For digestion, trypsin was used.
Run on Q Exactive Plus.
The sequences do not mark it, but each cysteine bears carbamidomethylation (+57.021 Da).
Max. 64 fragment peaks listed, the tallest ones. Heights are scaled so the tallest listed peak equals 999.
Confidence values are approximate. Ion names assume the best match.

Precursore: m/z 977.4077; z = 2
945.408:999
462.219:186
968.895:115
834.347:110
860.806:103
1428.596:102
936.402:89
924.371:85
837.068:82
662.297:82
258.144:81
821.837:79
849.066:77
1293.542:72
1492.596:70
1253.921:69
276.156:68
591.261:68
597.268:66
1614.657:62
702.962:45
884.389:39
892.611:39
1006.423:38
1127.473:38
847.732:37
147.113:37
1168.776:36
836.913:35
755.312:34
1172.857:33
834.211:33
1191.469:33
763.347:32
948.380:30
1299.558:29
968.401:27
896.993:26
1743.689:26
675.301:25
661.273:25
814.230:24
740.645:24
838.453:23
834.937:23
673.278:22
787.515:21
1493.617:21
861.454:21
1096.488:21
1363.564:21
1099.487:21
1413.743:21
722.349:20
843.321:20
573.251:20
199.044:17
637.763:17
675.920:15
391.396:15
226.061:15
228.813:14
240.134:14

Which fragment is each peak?
945.408 (parent-CH4SO++), 462.219 (y4), 968.895 (parent-NH3++), 1428.596 (b13-CH4SO), 662.297 (y6), 258.144 (y2-H2O), 1293.542 (y12), 1492.596 (b13), 276.156 (y2), 591.261 (y5), 1614.657 (b15-CH4SO), 884.389 (b8-CH4SO), 1006.423 (y9), 1127.473 (b10-CH4SO), 147.113 (y1), 1191.469 (b10), 763.347 (y7), 948.380 (b8), 1299.558 (b12-CH4SO), 968.401 (parent-H2O++), 661.273 (b5), 673.278 (b12-H2O++), 1363.564 (b12), 573.251 (y5-H2O), 637.763 (b11-H2O++)

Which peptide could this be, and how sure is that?
RM[+15.9949]QNDSAENETAEGEEK, 99%